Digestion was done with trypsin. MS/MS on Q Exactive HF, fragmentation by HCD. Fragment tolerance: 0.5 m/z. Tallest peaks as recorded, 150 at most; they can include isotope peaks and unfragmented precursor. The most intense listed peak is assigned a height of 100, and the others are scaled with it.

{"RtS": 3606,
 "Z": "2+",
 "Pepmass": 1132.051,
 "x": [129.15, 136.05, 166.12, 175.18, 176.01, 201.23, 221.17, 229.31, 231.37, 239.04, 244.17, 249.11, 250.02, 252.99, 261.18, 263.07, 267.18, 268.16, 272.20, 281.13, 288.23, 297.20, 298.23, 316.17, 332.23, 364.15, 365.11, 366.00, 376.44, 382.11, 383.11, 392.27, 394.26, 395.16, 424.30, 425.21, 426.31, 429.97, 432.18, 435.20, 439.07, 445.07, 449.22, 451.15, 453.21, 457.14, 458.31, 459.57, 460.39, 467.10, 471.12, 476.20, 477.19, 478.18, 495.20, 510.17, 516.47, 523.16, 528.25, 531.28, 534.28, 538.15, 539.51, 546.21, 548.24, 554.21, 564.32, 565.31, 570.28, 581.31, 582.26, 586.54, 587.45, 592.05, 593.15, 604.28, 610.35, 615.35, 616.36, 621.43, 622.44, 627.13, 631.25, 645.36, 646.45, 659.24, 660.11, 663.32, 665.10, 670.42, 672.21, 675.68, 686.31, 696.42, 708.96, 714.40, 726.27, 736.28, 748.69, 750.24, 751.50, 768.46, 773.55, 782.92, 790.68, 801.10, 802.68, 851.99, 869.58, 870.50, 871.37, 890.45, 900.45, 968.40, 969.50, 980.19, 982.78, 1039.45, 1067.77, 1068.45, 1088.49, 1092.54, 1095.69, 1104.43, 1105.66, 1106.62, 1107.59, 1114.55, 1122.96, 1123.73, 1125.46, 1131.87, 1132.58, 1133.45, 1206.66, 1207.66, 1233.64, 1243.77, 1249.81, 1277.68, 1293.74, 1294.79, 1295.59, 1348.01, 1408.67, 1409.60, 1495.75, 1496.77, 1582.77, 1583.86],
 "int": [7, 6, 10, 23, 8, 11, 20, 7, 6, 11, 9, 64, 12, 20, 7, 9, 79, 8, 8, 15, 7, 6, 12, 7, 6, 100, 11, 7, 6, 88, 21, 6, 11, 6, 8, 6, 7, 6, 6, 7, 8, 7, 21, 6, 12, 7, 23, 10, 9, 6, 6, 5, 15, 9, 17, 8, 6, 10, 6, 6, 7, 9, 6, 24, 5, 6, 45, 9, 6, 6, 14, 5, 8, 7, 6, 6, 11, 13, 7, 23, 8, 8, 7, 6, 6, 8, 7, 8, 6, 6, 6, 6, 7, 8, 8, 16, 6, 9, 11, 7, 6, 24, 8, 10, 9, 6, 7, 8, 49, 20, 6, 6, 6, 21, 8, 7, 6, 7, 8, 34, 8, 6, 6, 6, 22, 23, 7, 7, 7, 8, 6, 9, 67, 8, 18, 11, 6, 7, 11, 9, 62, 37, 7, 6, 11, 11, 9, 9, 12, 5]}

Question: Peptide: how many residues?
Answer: The peptide has 20 residues.

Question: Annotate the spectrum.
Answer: 175.18 is y1 +R | 288.23 is y2 +L | 458.31 is y4 +GL | 621.43 is y5 +Y | 869.58 is y7 +TF | 1105.66 is y9 +HV | 1206.66 is y10 +T | 1293.74 is y11 +S | 1408.67 is y12 +D | 1582.77 is y14 +SS | 267.18 is b2 +EH | 382.11 is b3 +D | 495.20 is b4 +L | 582.26 is b5 +S | 1295.59 is b12 | 249.11 is b2-H2O | 364.15 is b3-H2O | 477.19 is b4-H2O | 564.32 is b5-H2O | 663.32 is b6-H2O | 1039.45 is b10-H2O | 554.21 is a5 | 748.69 is y13^2 or b14^2 | 768.46 is y6 or b7 | 1495.75 is y13 or b14 | 136.05 is Imm-Y | 365.11 is b3-H2O isotope | 383.11 is b3 isotope | 565.31 is b5-H2O isotope | 622.44 is y5 isotope | 870.50 is y7 isotope | 1207.66 is y10 isotope | 1294.79 is y11 isotope | 1409.60 is y12 isotope | 1583.86 is y14 isotope

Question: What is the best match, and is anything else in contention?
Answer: EHDLSVSSDSTHVTFYGLLR
Chance of being right: 99%
Runners-up: -

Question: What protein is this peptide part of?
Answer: Oxysterol-binding protein-related protein 8 (OSBPL8, Q9BZF1), residues 280 to 299.